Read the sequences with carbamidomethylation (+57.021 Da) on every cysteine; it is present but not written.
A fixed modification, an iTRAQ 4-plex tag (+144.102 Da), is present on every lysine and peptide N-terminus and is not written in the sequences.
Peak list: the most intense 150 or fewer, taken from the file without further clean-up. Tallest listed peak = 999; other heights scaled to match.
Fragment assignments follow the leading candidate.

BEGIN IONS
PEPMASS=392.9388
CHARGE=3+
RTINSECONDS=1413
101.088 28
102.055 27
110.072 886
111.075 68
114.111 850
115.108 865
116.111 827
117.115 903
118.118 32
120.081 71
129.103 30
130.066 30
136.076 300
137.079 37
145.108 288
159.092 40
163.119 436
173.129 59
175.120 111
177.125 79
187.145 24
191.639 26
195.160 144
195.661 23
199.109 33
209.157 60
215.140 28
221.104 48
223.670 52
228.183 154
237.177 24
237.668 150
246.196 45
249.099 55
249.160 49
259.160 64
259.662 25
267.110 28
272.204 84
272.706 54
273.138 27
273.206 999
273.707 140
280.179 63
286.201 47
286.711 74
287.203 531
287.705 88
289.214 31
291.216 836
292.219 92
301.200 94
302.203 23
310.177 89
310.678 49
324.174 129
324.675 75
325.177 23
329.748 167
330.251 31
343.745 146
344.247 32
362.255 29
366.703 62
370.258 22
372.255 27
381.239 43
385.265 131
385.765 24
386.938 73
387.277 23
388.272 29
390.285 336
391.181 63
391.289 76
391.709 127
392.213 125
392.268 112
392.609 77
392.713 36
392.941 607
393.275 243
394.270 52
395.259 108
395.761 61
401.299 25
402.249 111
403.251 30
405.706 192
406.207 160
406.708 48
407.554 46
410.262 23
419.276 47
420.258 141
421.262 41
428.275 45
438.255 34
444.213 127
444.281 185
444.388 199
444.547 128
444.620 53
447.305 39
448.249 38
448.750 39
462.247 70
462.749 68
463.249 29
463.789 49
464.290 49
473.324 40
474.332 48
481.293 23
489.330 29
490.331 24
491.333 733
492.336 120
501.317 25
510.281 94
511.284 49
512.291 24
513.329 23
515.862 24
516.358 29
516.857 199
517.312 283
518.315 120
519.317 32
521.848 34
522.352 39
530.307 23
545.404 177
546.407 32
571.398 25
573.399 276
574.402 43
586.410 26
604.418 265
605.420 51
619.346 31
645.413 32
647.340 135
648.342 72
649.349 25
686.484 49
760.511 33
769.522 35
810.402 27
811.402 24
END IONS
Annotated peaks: {"291.216": "y1+ +K", "390.285": "y2+ +V", "491.333": "y3+ +T", "604.418": "y4+ +I", "760.511": "y6+ +GV", "209.157": "b1++ +K", "474.332": "b2+ +G", "237.668": "b2++", "573.399": "b3+ +V", "287.203": "b3++", "686.484": "b4+ +I", "343.745": "b4++", "273.206": "y1-H2O+", "473.324": "y3-H2O+", "586.410": "y4-H2O+", "769.522": "b5-H2O+", "385.265": "b5-H2O++", "545.404": "a3+", "386.938": "parent-H2O+++", "392.941": "parent+++", "145.108": "cleaved tag", "114.111": "reporter", "115.108": "reporter", "116.111": "reporter", "117.115": "reporter", "118.118": "reporter M+1", "287.705": "b3++ M+1", "292.219": "y1+ M+1", "344.247": "b4++ M+1", "385.765": "b5-H2O++ M+1", "391.289": "y2+ M+1", "393.275": "parent+++ M+1", "492.336": "y3+ M+1", "546.407": "a3+ M+1", "574.402": "b3+ M+1", "605.420": "y4+ M+1"}
Top candidate: KGVITVK
Estimated confidence: 0.98
Mods: only the fixed ones
Formula: C46[13C]9H101N12[15N]3O12
Monoisotopic mass: 1175.7967 Da
Intensity explained: 54%
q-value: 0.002
From protein: 60 kDa heat shock protein, mitochondrial (HSPD1, P10809)
Organism: Homo sapiens
Stretches of unproven order: none

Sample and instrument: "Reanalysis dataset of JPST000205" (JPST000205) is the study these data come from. organism=Homo sapiens. Conditions of this sample: strain: HCT116; material: cells; health: colorectal cancer; itraq mix: metastatic clone (116, 117) vs non-metastatic parent clone (114, 115). Protein digestion was performed with trypsin. Mass spectrometer used: LTQ Orbitrap Velos.